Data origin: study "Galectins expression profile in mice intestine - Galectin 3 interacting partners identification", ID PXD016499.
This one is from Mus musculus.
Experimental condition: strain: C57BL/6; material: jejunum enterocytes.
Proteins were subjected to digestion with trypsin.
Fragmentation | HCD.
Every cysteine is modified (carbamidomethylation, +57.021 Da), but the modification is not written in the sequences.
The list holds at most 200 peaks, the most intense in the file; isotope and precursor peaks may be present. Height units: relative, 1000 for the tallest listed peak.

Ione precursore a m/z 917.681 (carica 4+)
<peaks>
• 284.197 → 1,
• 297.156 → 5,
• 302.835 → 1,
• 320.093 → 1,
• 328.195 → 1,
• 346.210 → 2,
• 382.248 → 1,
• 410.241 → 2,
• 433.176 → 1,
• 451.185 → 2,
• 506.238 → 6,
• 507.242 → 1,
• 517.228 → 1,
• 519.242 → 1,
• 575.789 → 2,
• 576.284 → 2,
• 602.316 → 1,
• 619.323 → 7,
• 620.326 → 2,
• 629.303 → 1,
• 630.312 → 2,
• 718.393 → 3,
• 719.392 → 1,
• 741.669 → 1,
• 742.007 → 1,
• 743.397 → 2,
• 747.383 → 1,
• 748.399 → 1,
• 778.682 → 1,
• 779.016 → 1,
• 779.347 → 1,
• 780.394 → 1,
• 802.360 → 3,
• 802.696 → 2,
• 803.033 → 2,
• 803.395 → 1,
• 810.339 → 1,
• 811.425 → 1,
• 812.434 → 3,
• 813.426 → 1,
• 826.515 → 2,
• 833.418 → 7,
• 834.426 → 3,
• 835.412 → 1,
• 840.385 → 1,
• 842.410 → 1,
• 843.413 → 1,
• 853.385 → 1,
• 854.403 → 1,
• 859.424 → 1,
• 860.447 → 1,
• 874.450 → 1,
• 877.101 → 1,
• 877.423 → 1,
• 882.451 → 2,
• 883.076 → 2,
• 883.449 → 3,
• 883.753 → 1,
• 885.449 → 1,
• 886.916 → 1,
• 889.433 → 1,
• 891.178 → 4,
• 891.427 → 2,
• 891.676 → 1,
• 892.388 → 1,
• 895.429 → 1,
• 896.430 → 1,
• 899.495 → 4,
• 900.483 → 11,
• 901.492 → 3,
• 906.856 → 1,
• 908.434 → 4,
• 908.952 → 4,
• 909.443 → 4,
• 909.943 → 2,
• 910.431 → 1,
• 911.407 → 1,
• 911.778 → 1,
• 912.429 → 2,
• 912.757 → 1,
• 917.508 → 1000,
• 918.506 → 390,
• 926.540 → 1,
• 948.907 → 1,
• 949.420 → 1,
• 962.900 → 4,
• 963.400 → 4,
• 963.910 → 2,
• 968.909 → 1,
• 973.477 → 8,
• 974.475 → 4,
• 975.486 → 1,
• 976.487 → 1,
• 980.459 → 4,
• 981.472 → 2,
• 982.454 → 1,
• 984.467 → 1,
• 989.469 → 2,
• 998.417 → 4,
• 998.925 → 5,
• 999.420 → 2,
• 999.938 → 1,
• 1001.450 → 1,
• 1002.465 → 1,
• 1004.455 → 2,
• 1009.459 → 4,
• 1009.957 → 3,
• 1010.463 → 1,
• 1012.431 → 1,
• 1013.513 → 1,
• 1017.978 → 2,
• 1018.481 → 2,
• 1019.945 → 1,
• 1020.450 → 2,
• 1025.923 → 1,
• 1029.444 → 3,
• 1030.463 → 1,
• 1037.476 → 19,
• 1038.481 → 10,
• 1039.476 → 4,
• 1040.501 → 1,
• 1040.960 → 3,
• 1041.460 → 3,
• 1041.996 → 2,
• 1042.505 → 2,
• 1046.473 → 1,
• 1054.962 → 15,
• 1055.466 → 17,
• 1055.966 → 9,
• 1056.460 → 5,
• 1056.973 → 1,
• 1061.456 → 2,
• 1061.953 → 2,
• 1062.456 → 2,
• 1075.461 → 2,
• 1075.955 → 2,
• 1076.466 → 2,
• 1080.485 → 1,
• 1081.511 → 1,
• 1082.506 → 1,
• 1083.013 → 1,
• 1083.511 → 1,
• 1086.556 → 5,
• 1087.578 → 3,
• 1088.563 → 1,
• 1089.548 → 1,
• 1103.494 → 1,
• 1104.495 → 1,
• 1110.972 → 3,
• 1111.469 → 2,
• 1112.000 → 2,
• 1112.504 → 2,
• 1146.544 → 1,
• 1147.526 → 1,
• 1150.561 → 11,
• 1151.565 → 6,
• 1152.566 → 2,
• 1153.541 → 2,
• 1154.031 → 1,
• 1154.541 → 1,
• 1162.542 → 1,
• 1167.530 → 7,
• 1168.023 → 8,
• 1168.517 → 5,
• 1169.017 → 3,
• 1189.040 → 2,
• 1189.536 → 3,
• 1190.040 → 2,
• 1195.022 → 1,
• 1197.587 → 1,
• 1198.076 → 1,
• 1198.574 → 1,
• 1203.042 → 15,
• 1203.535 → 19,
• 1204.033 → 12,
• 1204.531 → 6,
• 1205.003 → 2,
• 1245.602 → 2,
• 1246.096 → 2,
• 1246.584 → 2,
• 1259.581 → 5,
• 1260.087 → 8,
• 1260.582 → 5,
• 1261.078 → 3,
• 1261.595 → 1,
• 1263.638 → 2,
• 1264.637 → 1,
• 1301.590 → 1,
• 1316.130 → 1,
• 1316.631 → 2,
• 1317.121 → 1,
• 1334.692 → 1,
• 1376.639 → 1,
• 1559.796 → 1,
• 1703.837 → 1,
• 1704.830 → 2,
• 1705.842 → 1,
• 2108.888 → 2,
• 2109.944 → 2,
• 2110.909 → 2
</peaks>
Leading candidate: AIVDCGFEHPSEVQHECIPQAILGM(ox)DVLCQAK
Estimated confidence: 90%
Molecular formula: C156H247N43O51S4
Monoisotopic mass: 3666.6939 Da
Share of listed intensity explained: 16%
Cleavages seen: 16 of 31
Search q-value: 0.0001
Neutral mass: 3666.695 Da
Order not fixed by the main ion series: A1-V3, D4-E8, P10-C17, Q30-K32
Matched peaks: 284.197 b3, 297.156 PQA internal, 320.093 GM(ox)D internal, 346.210 y3, 410.241 IPQA internal, 433.176 LGM(ox)D internal, 506.238 y4, 507.242 y4 M+1, 519.242 y9++, 575.789 y10++, 619.323 y5, 620.326 y5 M+1, 718.393 y6, 719.392 y6 M+1, 748.399 y14-CH4SO++, 778.682 b20+++, 779.016 b20+++ M+1, 779.347 b20+++ M+2, 780.394 y14++, 802.360 b21+++, 802.696 b21+++ M+1, 803.033 b21+++ M+2, 833.418 y7, 834.426 y7 M+1, 892.388 b8, 908.434 y16-NH3++, 973.477 y9-CH4SO, 974.475 y9-CH4SO M+1, 975.486 y9-CH4SO M+2, 976.487 y9-CH4SO M+3, 980.459 y8, 998.417 b17++, 998.925 b17++ M+1, 999.420 b17++ M+2, 1001.450 a9, 1020.450 y9-NH3, 1029.444 b9, 1037.476 y9, 1038.481 y9 M+1, 1039.476 y9 M+2, 1054.962 b18++, 1055.466 b18++ M+1, 1055.966 b18++ M+2, 1056.460 b18++ M+3, 1086.556 y10-CH4SO, 1103.494 b19++, 1150.561 y10, 1151.565 y10 M+1, 1152.566 y10 M+2, 1167.530 b20++, 1168.023 b20++ M+1, 1168.517 b20++ M+2, 1169.017 b20++ M+3, 1203.042 b21++, 1203.535 b21++ M+1, 1204.033 b21++ M+2, 1204.531 b21++ M+3, 1259.581 b22++, 1260.087 b22++ M+1, 1260.582 b22++ M+2, 1261.078 b22++ M+3, 1263.638 y11, 1264.637 y11 M+1, 1316.130 b23++, 1316.631 b23++ M+1, 1334.692 y12, 1559.796 y14, 2108.888 b18